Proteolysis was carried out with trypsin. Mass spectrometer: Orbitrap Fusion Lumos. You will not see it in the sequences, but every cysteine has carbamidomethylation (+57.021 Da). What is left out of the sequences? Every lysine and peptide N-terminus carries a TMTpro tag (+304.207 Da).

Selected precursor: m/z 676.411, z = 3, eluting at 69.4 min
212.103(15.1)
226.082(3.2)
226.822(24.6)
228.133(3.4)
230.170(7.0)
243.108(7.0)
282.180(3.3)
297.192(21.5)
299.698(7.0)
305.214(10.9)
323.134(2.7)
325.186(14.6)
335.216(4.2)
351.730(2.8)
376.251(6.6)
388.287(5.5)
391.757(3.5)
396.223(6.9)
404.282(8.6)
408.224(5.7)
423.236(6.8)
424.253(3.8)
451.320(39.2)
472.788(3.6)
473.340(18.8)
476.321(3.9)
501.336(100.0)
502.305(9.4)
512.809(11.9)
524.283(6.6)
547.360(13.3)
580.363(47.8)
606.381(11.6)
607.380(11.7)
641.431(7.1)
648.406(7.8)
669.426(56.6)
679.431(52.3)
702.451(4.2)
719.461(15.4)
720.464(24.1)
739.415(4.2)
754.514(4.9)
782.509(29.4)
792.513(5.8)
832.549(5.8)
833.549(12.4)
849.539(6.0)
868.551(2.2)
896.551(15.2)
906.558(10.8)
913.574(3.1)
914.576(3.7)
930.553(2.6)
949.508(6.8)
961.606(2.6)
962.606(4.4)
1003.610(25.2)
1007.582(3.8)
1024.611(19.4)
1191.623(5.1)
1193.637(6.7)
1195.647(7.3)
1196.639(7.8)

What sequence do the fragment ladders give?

Converting the precursor at m/z 676.411 (3+) to neutral mass gives 2026.211 Da.

Here is the y series, read from the C-terminus and starting from water plus a proton (19.018):
y1 451.320: +432.302 = K(+304.21)
y2 580.363: +129.043 = E
y3 679.431: +99.068 = V
y4 792.513: +113.082 = L/I
y5 849.539: +57.026 = G
y6 906.558: +57.019 = G
y7 1003.610: +97.052 = P
From the last y ion to the intact peptide (MH+): 1023.61 = a gap of unknown composition

Series: b; read from: N-terminus; start: a proton (1.007):
b2 501.336: +500.329 = a gap that may be P + V, after taking off the terminal +304.21 (this step gives no order)
b4 669.426: +168.090 = a gap that may be A + P (this step gives no order)
b5 782.509: +113.083 = L/I
b6 896.551: +114.042 = N
b7 1024.611: +128.060 = Q

Partial sequence: <gap 500.329><gap 168.090>LNQPGGLVEK. L stands for leucine or isoleucine, which have the same mass.

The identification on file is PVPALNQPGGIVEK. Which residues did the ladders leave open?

The gap of 500.329 is [TMTpro]-PV, calculated 500.328.
The gap of 168.090 is PA, calculated 168.090.
Whole peptide: calculated 2026.207 Da, measured 2026.211.

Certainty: high
Fragment annotation: y1 (451.320); y2 (580.363); y3 (679.431); y4 (792.513); y5 (849.539); y6 (906.558); y7 (1003.610); y7^2+ (502.305); b2 (501.336); b4 (669.426); b5 (782.509); b6 (896.551); b7 (1024.611); b7-NH3 (1007.582); a2 (473.340); a4 (641.431); a5 (754.514); a6 (868.551); int PGG (212.103); int LN (228.133); int NQ (243.108); int PAL (282.180); int PGGI (325.186); int PALN (396.223); int PGGIV (424.253); int PALNQ (524.283); tag ion (305.214)